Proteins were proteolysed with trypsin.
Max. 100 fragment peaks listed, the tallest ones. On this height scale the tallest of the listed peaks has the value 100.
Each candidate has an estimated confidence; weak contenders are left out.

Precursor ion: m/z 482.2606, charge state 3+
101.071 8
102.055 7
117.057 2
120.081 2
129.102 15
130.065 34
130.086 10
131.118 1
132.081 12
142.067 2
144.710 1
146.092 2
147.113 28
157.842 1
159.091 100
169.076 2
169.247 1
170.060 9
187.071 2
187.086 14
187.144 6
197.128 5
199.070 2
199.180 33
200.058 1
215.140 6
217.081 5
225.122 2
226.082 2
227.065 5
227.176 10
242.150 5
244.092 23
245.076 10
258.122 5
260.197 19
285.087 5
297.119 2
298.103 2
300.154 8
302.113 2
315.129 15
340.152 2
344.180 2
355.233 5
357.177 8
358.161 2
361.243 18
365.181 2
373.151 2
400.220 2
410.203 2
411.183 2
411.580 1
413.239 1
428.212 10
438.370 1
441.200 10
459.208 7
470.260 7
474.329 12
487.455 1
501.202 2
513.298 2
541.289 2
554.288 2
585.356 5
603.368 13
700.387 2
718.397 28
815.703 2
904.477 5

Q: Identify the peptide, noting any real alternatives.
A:
1. IIQDAWDELTLK [99%]

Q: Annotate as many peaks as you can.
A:
| m/z | ion |
|---|---|
| 159.091 | immonium W |
| 199.180 | a2 |
| 147.113 | y1 |
| 718.397 | y6 |
| 244.092 | int QD |
| 260.197 | y2 |
| 361.243 | y3 |
| 129.102 | y1-18 |
| 315.129 | int QDA |
| 603.368 | y5 |
| 474.329 | y4 |
| 245.076 | int DE |
| 227.176 | b2 |
| 130.086 | y1-17 |
| 428.212 | int IQDA |
| 357.177 | int IQD |
| 101.071 | immonium Q |
| 470.260 | b4 |
| 102.055 | immonium E |
| 459.208 | int DELT |
| 215.140 | int LT |
| 187.144 | int LT-28 |
| 355.233 | b3 |
| 197.128 | int LT-18 |
| 904.477 | y7 |
| 258.122 | int AW |
| 227.065 | int DE-18 |
| 217.081 | int DE-28 |
| 585.356 | y5-18 |
| 242.150 | int IQ |
| 187.071 | int DA |
| 302.113 | int WD |
| 358.161 | int DEL |
| 700.387 | y6-18 |
| 344.180 | int ELT |
| 373.151 | int DAW |
| 340.152 | int DEL-18 |

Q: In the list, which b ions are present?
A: b2, b3 and b4.

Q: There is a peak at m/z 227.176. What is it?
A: m/z 227.176 represents b2, namely the first 2 residues (II), charge 1+.